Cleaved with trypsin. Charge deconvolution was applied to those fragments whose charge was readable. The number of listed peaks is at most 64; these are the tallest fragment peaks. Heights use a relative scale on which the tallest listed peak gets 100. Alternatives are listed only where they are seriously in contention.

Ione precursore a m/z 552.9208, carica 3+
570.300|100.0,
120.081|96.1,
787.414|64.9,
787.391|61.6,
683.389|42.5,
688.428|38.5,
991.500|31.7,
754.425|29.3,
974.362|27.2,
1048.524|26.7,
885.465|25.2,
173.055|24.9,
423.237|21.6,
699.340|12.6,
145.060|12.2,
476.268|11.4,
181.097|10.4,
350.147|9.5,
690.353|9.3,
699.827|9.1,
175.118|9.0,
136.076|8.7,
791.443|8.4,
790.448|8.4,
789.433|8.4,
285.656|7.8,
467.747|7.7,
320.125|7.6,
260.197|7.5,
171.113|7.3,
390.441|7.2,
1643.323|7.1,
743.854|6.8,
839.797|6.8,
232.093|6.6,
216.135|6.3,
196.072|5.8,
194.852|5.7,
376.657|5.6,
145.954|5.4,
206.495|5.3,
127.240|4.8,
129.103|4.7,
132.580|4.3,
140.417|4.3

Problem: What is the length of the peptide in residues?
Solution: Residues: 14.

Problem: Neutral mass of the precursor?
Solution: 1655.741 Da [(m/z − 1.00728) × 3].

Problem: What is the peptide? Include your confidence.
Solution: {"DGSPDHYMALFTFR": 0.99}

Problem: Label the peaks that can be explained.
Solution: imm. F = 120.081 | imm. Y = 136.076 | a2 = 145.060 | b2 = 173.055 | y1 = 175.118 | a3 = 232.093 | y4++ = 285.656 | internal PDH = 350.147 | y3 = 423.237 | y4 = 570.300 | y5 = 683.389 | y11++ = 699.340 | y6 = 754.425 | y7 = 885.465 | b9 = 974.362 | y8 = 1048.524

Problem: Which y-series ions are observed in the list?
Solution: y1, y3, y4, y5, y6, y7, y8 and y11.